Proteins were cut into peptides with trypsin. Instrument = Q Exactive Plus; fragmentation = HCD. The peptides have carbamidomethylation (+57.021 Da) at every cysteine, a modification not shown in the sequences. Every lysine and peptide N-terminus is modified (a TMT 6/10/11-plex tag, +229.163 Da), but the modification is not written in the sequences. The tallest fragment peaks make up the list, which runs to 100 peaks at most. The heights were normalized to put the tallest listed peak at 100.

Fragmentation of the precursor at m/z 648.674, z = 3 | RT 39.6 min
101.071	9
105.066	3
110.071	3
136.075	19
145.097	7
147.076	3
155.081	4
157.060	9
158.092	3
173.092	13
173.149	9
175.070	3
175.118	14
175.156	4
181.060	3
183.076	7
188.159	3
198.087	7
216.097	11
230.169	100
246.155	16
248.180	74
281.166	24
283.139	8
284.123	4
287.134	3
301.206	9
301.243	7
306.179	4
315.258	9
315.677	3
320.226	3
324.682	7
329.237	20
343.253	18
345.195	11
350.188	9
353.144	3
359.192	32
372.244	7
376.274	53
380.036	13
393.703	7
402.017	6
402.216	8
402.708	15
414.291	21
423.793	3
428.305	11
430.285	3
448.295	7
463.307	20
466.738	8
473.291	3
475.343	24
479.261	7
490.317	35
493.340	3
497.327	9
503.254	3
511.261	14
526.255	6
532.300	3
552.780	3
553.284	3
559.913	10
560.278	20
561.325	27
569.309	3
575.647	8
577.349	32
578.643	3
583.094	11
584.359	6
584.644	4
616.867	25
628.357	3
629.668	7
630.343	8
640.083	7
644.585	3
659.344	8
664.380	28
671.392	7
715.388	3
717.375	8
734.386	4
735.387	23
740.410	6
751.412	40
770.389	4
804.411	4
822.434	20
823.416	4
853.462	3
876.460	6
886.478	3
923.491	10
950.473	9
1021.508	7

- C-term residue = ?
  K, lysine.

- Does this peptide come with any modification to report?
  Yes. The peptide carries the following: oxidation on M3.

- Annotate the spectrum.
  376.274 (y1 +K) | 490.317 (y2 +N) | 577.349 (y3 +S) | 664.380 (y4 +S) | 751.412 (y5 +S) | 923.491 (y7 +TA) | 301.206 (b1 +A) | 414.291 (b2 +L) | 561.325 (b3 +M[Oxidation]) | 735.387 (b5 +SS) | 950.473 (b7 +SQ) | 1021.508 (b8 +A) | 473.291 (y2-17) | 734.386 (y5-17) | 553.284 (y9-17^2+) | 497.327 (b3-64) | 584.359 (b4-64) | 630.343 (b4-18) | 671.392 (b5-64) | 717.375 (b5-18) | 804.411 (b6-18) | 886.478 (b7-64) | 287.134 (internal SQA) | 101.071 (imm(Q)) | 230.169 (cleaved tag)

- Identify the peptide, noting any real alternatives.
  ALM[Oxidation]SSSQATASSSNK (confidence 0.99)

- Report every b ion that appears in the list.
  b1, b2, b3, b5, b7 and b8.

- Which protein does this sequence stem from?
  Proteasome adapter and scaffold protein ECM29 (Ecpas, Q6PDI5), residues 627 to 641.

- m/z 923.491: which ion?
  The ion y7 gives the peak at m/z 923.491; it corresponds to the last 7 residues (TASSSNK), charge 1+.

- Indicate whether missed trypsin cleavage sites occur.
  None present.